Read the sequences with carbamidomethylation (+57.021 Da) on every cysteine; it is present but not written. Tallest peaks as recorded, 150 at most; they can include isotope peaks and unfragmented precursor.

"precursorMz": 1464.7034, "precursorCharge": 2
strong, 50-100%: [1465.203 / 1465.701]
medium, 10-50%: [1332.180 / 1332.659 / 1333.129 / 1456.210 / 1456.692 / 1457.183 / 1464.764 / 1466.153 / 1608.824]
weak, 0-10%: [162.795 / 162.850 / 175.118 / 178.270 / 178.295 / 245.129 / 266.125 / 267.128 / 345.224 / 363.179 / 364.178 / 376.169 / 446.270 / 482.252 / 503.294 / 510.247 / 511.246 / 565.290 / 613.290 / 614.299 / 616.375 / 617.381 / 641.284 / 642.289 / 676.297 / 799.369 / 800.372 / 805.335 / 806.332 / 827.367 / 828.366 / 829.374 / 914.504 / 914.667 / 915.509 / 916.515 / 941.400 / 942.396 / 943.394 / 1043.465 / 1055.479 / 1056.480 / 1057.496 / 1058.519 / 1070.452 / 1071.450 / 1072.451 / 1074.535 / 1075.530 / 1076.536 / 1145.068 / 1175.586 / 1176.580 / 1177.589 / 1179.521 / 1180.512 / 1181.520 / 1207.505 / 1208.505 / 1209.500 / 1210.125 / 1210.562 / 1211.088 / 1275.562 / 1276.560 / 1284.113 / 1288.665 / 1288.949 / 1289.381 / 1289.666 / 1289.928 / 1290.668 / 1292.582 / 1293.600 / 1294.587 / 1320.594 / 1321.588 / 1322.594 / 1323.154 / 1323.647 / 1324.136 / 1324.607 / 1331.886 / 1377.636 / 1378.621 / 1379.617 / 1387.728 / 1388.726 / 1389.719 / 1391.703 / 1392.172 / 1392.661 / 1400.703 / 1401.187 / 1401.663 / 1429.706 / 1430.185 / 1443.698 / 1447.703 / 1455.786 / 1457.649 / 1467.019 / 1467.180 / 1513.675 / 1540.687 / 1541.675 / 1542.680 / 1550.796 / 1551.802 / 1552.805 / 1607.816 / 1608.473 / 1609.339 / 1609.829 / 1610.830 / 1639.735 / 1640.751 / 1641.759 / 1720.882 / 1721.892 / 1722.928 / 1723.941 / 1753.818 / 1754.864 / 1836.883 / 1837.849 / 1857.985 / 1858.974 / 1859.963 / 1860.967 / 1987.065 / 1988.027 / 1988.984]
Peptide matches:
1) AGHPFMWN(deam)EHLGYVLTCPSNLGTGLR: 30%
2) something unlisted: 70%
Observed mass: 2927.392 Da
Fragment annotation:
y15 isotope 1608.824
precursor-NH3 2+ 1456.210
y15 2nd isotope 1609.829
y15 1607.816
y12 isotope 1289.666
y9 914.504
y12 1288.665
y9 isotope 915.509
b3 266.125
y24-NH3 2+ 1392.172
y11 isotope 1176.580
b11 1321.588
b10 1208.505
y10 1074.535
y11 1175.586
y13 isotope 1388.726
b9 1071.450
y10 isotope 1075.530
y13 1387.728
b6 641.284
y23-NH3 2+ 1323.647
y12 2nd isotope 1290.668
b8 942.396
y15 3rd isotope 1610.830
y16 1720.882
b5 510.247
b14 1640.751
y14 isotope 1551.802
b11 isotope 1322.594
b14 isotope 1641.759
y13 2nd isotope 1389.719
y11 2nd isotope 1177.589
b13 1541.675
y5 503.294
b8 isotope 943.394
b6 isotope 642.289
b10 isotope 1209.500
b7 827.367
b13 isotope 1542.680
y14 1550.796
y1 175.118
b7 isotope 828.366
b18 2+ 1056.480
y17 1857.985
y14 2nd isotope 1552.805
y9 2nd isotope 916.515
b9 isotope 1072.451
a6 613.290
y10 2nd isotope 1076.536
b12 1378.621
b23 2+ 1292.582
b15 1753.818
int(PFM) 376.169
a5 482.252
a7 799.369
y6 616.375
a13 1513.675
b5 isotope 511.246
y23-H2O 2+ 1323.154
b25 2+ 1377.636
b12 isotope 1379.617
a7 isotope 800.372
y3 345.224
b4 363.179
y6 isotope 617.381
b3 isotope 267.128
y4 446.270
a6 isotope 614.299
b16-H2O 1836.883
b7 2nd isotope 829.374
b16-NH3 1837.849

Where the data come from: The sample was sourced from Mus musculus. Experimental condition: material: tibialis anterior muscle (pooled); extract: diGly (K-ε-GG) ubiquitin remnant peptide enrichment. The proteins were cleaved with trypsin. Measured on Orbitrap Fusion Lumos (HCD).